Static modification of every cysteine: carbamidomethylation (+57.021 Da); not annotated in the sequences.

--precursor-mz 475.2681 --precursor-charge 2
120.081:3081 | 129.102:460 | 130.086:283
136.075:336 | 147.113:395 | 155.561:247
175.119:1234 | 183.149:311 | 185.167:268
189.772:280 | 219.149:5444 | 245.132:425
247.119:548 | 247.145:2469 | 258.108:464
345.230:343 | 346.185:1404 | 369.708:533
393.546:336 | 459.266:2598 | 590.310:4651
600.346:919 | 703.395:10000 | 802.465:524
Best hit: FVIMLGNR
Estimated confidence: very strong, 99%
Precursor error: +0.1 ppm
Explained intensity: 85%
Backbone bonds with an ion: 6 of 7
From protein: Beta-1,4-glucuronyltransferase 1 (LOC113492555, A0A7E5VC41)
Position in protein: 6-13
Protein's organism: Trichoplusia ni
Order taken from the database: G6-N7
Assigned peaks:
  120.08 imm(F)
  175.12 y1
  219.15 a2
  245.13 IM internal
  247.15 b2
  346.19 y3
  459.27 y4
  590.31 y5
  703.40 y6
  802.47 y7

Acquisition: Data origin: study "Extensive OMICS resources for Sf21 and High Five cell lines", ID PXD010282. The study covers Spodoptera frugiperda and Trichoplusia ni. Experimental condition: strain: High Five; material: cells; extract: tryptic peptides, high pH reversed-phase prefractionated; method: MaxQuant Andromeda peak list, HCD FTMS. The proteins were cleaved with trypsin. Multiply charged fragments may be listed at their singly charged m/z, since the data were charge-deconvoluted.